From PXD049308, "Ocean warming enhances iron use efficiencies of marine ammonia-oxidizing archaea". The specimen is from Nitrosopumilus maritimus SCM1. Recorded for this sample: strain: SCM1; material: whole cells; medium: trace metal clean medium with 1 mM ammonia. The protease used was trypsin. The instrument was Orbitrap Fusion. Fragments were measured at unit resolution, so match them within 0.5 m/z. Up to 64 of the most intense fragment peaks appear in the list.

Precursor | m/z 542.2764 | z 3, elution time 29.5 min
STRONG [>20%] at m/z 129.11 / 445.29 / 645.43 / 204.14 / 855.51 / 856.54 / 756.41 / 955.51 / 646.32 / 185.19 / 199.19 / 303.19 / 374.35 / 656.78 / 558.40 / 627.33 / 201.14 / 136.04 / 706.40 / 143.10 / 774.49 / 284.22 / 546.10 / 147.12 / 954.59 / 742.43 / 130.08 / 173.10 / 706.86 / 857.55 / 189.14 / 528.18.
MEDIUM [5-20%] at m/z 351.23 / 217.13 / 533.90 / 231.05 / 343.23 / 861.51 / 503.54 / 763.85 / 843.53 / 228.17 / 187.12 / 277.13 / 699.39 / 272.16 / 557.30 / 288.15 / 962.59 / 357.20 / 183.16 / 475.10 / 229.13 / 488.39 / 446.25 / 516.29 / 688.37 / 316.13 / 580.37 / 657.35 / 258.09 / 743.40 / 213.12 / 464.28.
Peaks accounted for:
147.12,y1
204.14,y2
303.19,y3
374.35,y4
445.29,y5
558.40,y6
645.43,y7
774.49,y8
861.51,y9
962.59,y10
187.12,b2
129.11,y1-H2O
357.20,y4-NH3
316.13,b3-H2O
446.25,y5 M+1
Candidate peptides:
* EGFETVTSESIAAVGK (0.99)
Formula: C70H113N17O27 | Calculated monoisotopic mass: 1623.7992 Da | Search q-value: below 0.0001 | Measured neutral mass: 1623.807 Da